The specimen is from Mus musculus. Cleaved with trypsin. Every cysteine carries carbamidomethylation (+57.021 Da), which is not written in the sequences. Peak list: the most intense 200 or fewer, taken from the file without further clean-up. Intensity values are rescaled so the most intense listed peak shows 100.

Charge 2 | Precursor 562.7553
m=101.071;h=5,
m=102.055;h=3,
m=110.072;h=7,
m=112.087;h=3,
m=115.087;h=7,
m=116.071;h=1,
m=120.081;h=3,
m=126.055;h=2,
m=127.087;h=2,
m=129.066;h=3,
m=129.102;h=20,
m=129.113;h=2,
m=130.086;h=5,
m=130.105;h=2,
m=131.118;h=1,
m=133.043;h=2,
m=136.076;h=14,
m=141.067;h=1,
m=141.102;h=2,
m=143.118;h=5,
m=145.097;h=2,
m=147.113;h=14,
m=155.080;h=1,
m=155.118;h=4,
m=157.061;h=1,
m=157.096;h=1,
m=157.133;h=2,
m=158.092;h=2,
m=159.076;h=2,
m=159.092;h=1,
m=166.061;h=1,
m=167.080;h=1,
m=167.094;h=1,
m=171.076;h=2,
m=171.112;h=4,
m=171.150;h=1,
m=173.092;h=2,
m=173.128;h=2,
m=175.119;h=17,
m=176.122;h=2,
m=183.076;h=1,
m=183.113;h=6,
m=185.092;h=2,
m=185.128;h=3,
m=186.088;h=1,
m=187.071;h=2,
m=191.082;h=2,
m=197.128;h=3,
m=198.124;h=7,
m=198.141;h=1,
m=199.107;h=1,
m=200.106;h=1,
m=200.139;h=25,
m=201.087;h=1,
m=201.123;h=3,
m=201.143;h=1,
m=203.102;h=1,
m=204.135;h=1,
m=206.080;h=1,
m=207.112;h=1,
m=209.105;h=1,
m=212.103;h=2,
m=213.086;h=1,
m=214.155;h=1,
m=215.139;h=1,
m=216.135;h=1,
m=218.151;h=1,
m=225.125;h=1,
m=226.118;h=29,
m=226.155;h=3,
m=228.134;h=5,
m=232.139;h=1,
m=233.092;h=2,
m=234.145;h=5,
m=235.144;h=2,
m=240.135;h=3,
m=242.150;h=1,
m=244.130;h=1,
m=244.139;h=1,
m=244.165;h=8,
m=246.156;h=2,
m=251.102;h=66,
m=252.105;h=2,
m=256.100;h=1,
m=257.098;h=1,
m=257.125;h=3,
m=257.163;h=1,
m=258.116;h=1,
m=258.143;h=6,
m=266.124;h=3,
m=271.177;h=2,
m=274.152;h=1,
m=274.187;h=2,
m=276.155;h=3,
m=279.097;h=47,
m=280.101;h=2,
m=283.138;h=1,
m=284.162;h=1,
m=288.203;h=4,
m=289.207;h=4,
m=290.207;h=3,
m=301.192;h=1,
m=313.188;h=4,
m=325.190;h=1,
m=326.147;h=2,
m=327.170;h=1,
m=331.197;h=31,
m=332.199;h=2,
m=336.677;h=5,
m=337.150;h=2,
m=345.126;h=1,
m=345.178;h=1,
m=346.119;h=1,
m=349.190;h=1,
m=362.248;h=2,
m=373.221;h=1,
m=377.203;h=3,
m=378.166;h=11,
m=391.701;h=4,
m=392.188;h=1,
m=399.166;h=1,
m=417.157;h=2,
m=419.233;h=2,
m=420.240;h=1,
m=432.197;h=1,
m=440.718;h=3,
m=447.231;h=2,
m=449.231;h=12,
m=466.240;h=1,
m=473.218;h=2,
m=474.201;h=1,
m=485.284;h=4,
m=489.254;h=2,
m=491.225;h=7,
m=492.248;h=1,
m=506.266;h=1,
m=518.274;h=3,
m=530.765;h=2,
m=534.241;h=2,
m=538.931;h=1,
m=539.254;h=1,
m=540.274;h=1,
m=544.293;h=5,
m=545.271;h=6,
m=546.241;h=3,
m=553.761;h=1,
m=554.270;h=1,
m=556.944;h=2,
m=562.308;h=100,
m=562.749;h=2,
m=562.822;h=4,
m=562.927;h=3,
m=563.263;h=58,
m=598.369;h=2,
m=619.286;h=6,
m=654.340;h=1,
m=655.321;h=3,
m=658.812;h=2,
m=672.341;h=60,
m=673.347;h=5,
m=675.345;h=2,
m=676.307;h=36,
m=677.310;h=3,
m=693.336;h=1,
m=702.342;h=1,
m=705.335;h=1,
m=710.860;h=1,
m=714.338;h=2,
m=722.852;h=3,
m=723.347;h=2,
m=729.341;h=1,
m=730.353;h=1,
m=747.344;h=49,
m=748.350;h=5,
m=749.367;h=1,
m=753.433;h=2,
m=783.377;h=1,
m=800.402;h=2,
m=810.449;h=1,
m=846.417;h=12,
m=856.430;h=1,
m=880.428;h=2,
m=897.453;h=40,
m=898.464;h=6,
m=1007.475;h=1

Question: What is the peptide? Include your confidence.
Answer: DYVAGGACPSK
Certainty: 99%

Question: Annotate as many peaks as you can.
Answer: int AG-CO 101.071, int AG 129.066, y1-H2O 129.102, y1-NH3 130.086, y1-H2O isotope 130.105, imm(C(cam)) 133.043, imm(Y) 136.076, int VA-CO 143.118, y1 147.113, int PS-CO 157.096, int PS-H2O 167.080, int VA 171.112, int PS 185.092, int AGG 186.088, y2-H2O 216.135, y2 234.145, a2 251.102, a2 isotope 252.105, int AGGA 257.125, b2 279.097, b2 isotope 280.101, y3-H2O 313.188, y3 331.197, y3 isotope 332.199, int GGAC 346.119, b3 378.166, y4-H2O 473.218, y4-NH3 474.201, y4 491.225, y6 619.286, y7 676.307, y7 isotope 677.310, y8 747.344, y8 isotope 748.350, y9 846.417
Probable co-eluting peptide: NLPQPQSGQR, charge 2, m/z 562.79; its peaks: y1 175.119, b2 228.134, y4 447.231, y6 672.341, y7 800.402, y8 897.453